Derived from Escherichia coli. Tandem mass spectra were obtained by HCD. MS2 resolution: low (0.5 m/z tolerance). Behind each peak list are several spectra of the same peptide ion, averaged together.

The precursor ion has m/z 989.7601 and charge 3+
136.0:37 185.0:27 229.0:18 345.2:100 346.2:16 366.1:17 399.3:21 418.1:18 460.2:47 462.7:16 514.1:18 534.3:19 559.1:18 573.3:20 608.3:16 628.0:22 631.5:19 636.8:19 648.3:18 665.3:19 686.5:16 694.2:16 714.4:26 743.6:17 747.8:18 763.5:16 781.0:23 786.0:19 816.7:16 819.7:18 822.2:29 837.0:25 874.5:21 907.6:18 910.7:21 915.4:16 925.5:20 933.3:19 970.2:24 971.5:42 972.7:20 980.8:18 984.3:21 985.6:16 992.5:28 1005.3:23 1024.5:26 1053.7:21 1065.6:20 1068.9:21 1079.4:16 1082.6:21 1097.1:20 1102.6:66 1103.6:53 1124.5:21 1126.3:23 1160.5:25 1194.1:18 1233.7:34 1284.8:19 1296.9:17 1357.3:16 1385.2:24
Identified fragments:
y3	345.2
y4	460.2
y5	573.3
y6	686.5
y8	874.5
y10	1102.6
y11	1233.7
b18(2+)	933.3
y9-H2O	971.5
b12-H2O	1124.5
imm(Y)	136.0
y10 iso1	1103.6
What it could be:
  GGDGNYGYN[Deamidated]AATEEYGNMIDMGILDPTK (0.45)
  GGDGN[Deamidated]YGYNAATEEYGNMIDMGILDPTK (0.40)
  something else (0.15)
Protein: Chaperonin GroEL (groEL, P0A6F5)
Location: 471-498
Species: Escherichia coli